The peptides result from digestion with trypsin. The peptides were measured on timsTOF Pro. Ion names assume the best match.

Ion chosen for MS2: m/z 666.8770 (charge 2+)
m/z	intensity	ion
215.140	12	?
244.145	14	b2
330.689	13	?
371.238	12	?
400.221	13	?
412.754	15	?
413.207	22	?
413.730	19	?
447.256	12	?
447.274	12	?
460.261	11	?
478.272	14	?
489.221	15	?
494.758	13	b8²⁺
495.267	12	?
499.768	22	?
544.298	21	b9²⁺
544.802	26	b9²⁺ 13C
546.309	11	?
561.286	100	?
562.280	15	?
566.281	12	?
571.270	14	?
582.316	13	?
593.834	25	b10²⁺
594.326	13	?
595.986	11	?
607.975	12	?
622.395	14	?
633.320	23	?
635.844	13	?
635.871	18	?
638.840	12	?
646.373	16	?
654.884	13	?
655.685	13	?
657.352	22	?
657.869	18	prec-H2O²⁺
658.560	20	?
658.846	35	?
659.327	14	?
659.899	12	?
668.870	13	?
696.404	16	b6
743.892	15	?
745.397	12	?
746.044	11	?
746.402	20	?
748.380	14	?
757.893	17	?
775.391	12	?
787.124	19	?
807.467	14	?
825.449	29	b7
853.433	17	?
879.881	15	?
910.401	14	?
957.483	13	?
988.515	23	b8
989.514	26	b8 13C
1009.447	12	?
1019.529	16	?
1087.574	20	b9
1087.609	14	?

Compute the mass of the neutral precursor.
In daltons, 1331.739, from (m/z − 1.00728) × 2.

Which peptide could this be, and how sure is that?
1. SRPELLEYVVK 95%